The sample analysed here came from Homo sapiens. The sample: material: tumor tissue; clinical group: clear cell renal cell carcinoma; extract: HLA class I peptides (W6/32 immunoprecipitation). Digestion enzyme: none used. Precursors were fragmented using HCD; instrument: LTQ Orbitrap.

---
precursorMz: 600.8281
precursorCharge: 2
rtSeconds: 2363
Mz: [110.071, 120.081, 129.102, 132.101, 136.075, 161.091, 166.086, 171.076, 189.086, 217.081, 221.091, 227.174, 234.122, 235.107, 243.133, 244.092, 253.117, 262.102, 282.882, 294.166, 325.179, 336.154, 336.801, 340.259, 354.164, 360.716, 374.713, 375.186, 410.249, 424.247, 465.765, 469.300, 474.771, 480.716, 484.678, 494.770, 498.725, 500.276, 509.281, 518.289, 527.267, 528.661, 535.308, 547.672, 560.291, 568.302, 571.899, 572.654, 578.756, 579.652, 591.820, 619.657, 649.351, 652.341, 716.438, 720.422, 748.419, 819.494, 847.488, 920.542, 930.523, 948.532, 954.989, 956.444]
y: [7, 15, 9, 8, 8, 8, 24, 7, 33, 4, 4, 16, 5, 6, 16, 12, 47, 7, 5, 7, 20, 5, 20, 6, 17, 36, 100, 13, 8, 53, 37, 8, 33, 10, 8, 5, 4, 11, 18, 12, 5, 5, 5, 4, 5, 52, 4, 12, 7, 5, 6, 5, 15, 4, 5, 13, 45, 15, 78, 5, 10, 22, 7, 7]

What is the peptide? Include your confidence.
HRIQNVVTSF - very strong, 99%

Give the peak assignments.
y1 = 166.086; y2 = 253.117; y3 = 354.164; b2 = 294.166; b4 = 535.308; b5 = 649.351; b5^2+ = 325.179; b6 = 748.419; b6^2+ = 374.713; b7 = 847.488; b7^2+ = 424.247; b8 = 948.532; b8^2+ = 474.771; b9^2+ = 518.289; y2-18 = 235.107; y3-18 = 336.154; b8-18 = 930.523; b8-18^2+ = 465.765; b9-18^2+ = 509.281; a6 = 720.422; a7 = 819.494; a8 = 920.542; prec-18^2+ = 591.820; int. TS-28 = 161.091; int. TS-18 = 171.076; int. TS = 189.086; imm. H = 110.071; imm. F = 120.081